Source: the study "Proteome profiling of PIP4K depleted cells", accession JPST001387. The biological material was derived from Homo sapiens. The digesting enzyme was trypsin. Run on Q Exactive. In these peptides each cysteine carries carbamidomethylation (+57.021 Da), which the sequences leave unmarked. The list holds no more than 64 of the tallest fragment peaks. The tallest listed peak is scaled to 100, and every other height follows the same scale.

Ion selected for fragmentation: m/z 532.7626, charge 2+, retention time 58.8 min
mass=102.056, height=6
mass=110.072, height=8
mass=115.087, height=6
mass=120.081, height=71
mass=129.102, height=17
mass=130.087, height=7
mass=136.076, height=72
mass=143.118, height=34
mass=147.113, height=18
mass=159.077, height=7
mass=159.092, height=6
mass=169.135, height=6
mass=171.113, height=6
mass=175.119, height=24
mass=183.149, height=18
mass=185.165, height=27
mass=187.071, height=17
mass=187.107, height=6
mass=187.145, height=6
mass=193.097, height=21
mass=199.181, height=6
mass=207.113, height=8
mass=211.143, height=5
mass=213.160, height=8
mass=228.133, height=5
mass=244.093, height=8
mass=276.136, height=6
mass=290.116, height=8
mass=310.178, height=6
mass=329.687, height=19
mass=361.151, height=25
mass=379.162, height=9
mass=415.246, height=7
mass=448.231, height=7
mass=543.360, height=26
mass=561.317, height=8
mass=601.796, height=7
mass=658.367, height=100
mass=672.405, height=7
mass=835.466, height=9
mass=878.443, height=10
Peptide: ADGYPIWSR 0.99
Formula: C49H69N13O14
Explained intensity: 43%
Backbone bonds with an ion: 6 of 8
Protein: Telomeric repeat-binding factor 2-interacting protein 1 (TERF2IP, Q9NYB0)
Species: Homo sapiens
Precursor neutral mass: 1063.511 Da
Peaks accounted for:
mass=102.056, height=6 <?>
mass=110.072, height=8 <?>
mass=115.087, height=6 <?>
mass=120.081, height=71 <?>
mass=129.102, height=17 <?>
mass=130.087, height=7 <?>
mass=136.076, height=72 <imm Y>
mass=143.118, height=34 <?>
mass=147.113, height=18 <?>
mass=159.077, height=7 <a2>
mass=159.092, height=6 <imm W>
mass=169.135, height=6 <?>
mass=171.113, height=6 <?>
mass=175.119, height=24 <y1>
mass=183.149, height=18 <internal PI-CO>
mass=185.165, height=27 <?>
mass=187.071, height=17 <b2>
mass=187.107, height=6 <?>
mass=187.145, height=6 <?>
mass=193.097, height=21 <?>
mass=199.181, height=6 <?>
mass=207.113, height=8 <?>
mass=211.143, height=5 <internal PI>
mass=213.160, height=8 <?>
mass=228.133, height=5 <?>
mass=244.093, height=8 <b3>
mass=276.136, height=6 <?>
mass=290.116, height=8 <?>
mass=310.178, height=6 <?>
mass=329.687, height=19 <y5++>
mass=361.151, height=25 <?>
mass=379.162, height=9 <?>
mass=415.246, height=7 <?>
mass=448.231, height=7 <y3>
mass=543.360, height=26 <?>
mass=561.317, height=8 <y4>
mass=601.796, height=7 <?>
mass=658.367, height=100 <y5>
mass=672.405, height=7 <?>
mass=835.466, height=9 <?>
mass=878.443, height=10 <?>